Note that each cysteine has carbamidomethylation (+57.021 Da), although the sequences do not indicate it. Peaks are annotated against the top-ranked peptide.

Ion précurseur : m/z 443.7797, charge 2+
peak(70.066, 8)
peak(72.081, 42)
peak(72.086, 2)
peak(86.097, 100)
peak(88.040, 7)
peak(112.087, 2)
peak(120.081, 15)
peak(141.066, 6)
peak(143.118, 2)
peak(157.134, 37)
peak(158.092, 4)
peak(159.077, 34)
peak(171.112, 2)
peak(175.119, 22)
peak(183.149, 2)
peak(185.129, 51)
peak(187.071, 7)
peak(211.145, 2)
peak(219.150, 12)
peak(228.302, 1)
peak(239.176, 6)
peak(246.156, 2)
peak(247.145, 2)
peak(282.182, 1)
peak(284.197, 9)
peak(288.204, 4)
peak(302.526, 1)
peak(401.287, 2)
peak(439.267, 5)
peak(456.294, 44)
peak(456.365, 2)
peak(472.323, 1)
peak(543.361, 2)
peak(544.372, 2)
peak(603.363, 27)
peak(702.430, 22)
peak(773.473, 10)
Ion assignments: 175.119 (y1+ +R); 246.156 (y2+ +A); 456.294 (y4+ +PL); 603.363 (y5+ +F); 702.430 (y6+ +V); 773.473 (y7+ +A); 185.129 (b2+ +LA); 284.197 (b3+ +V); 158.092 (y1-NH3+); 439.267 (y4-NH3+); 157.134 (a2+); 143.118 (internal AV-CO); 171.112 (internal AV); 183.149 (internal PL-CO); 211.145 (internal PL); 219.150 (internal VF-CO); 247.145 (internal VF); 282.182 (internal PLA); 70.066 (Imm-P); 72.081 (Imm-V); 86.097 (Imm-L/I); 112.087 (Imm-R-NH3); 120.081 (Imm-F)
Sequence: LAVFPLAR (99%)
Mods: none; Theoretical neutral mass: 885.5436 Da; Share of listed intensity explained: 85%; Cleavages seen: 6 of 7; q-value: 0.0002; Precursor neutral mass: 885.545 Da

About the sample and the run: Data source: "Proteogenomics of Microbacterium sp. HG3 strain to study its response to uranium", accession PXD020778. Sample origin: Microbacterium sp. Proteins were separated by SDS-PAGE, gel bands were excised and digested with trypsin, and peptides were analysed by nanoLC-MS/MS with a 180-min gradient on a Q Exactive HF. Sample conditions: strain: HG3. The sample was digested using trypsin. Data acquired on Q Exactive HF.